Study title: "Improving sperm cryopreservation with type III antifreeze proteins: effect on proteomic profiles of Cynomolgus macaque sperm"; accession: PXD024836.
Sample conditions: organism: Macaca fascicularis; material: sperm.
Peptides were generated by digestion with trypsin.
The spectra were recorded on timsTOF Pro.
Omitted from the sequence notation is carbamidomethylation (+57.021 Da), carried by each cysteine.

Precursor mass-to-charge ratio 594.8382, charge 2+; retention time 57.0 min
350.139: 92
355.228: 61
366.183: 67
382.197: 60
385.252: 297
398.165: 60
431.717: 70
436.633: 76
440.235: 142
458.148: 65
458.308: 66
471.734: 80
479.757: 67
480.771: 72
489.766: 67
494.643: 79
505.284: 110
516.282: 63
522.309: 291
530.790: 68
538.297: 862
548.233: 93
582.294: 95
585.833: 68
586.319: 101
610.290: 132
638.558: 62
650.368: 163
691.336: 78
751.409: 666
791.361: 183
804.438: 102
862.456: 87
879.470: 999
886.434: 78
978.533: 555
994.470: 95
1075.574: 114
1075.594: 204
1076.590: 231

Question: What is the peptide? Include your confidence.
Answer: IPVQTQHPIR (secure)

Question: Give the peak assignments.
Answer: {"385.252": "y3", "431.717": "y7-NH3++", "440.235": "y7++", "480.771": "y8-H2O++", "489.766": "y8++", "505.284": "y4-NH3", "522.309": "y4", "538.297": "y9++", "585.833": "precursor-H2O++", "586.319": "precursor-NH3++", "650.368": "y5", "751.409": "y6", "804.438": "b7", "862.456": "y7-NH3", "879.470": "y7", "978.533": "y8", "1075.594": "y9", "1076.590": "y9 13C"}

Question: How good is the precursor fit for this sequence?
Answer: We calculate m/z 594.8460, so the error is -13.1 ppm.

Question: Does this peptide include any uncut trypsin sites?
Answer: No.

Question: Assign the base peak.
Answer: The ion observed at m/z 879.470 is y7. It represents the last 7 residues (QTQHPIR), charge 1+.